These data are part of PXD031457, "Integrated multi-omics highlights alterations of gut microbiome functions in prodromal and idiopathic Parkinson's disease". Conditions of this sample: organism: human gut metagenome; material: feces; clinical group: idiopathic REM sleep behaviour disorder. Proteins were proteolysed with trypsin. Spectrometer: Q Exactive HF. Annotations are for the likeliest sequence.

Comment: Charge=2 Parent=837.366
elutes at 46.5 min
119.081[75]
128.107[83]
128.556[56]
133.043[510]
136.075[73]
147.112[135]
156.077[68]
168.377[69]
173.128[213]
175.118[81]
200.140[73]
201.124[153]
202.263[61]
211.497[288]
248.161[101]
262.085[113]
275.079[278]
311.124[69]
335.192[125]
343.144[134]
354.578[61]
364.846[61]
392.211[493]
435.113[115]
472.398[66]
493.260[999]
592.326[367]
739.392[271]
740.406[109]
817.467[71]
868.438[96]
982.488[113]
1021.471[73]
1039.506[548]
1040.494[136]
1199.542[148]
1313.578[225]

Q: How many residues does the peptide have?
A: The peptide is 15 residues long.

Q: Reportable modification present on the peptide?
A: Yes: carbamidomethylation on C3 and carbamidomethylation on C5.

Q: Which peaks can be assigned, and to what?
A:
147.112,y(1) +K
248.161,y(2) +T
335.192,y(3) +S
392.211,y(4) +G
493.260,y(5) +T
592.326,y(6) +V
739.392,y(7) +F
868.438,y(8) +E
982.488,y(9) +N
1039.506,y(10) +G
1199.542,y(11) +C[Carbamidomethyl]
1313.578,y(12) +N
201.124,b(2) +VT
343.144,b(3)-H2O
173.128,a(2)
262.085,internal TC[Carbamidomethyl]
275.079,internal C[Carbamidomethyl]N
435.113,internal C[Carbamidomethyl]NC[Carbamidomethyl]
133.043,C(cam) immonium

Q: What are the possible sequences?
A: VTC[Carbamidomethyl]NC[Carbamidomethyl]GNEFVTGSTK (very strong, 99%)

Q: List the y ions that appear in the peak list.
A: y1, y2, y3, y4, y5, y6, y7, y8, y9, y10, y11 and y12.